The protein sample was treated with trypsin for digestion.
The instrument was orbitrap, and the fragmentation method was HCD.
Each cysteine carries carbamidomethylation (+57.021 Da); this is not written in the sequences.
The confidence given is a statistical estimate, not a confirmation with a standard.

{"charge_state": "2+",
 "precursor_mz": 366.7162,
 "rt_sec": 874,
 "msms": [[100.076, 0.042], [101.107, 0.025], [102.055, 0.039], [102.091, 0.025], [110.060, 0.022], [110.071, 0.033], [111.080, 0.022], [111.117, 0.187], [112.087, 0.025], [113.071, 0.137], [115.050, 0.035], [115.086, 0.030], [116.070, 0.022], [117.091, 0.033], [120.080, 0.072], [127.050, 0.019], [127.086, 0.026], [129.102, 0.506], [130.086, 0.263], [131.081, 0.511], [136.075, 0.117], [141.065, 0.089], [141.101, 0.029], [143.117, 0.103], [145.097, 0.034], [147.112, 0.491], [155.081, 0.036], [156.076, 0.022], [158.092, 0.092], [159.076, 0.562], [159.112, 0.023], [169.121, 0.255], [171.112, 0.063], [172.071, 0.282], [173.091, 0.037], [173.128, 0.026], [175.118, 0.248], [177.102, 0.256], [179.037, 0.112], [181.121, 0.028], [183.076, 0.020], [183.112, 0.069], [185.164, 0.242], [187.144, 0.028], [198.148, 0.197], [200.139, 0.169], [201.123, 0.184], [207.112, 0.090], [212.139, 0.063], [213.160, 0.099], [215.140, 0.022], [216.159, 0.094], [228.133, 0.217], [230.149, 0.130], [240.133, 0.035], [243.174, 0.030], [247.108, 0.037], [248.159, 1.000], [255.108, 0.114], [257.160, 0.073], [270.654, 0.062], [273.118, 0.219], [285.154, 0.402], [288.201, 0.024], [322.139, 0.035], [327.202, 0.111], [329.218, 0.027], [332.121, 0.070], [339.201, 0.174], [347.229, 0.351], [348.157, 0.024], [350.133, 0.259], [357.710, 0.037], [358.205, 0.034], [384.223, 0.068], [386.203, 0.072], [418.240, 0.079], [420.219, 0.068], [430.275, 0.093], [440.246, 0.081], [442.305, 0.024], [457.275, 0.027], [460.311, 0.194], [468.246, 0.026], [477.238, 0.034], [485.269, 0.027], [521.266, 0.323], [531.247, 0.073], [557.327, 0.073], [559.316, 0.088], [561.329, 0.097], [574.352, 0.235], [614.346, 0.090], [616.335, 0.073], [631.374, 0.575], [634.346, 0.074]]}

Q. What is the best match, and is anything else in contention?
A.
- TGNLVTK - 99%

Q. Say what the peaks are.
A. 248.159: y2 | 631.374: y6 | 159.076: b2 | 131.081: a2 | 129.102: y1-18 | 147.112: y1 | 285.154: internal-GNL | 347.229: y3 | 172.071: internal-GN | 130.086: y1-17 | 185.164: internal-LV-28 | 574.352: y5 | 273.118: b3 | 228.133: internal-NL | 460.311: y4 | 201.123: internal-VT | 200.139: internal-NL-28 | 230.149: y2-18 | 255.108: b3-18 | 327.202: internal-NLV | 213.160: internal-LV | 614.346: y6-17 | 141.065: b2-18 | 557.327: y5-17 | 386.203: b4 | 183.112: internal-VT-18 | 384.223: internal-GNLV | 357.710: precursor-18^2+ | 358.205: precursor-17^2+ | 457.275: a5 | 485.269: b5 | 329.218: y3-18 | 173.128: internal-VT-28 | 468.246: b5-17 | 101.107: Imm-K | 442.305: y4-18

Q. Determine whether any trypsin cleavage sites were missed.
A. The peptide contains none.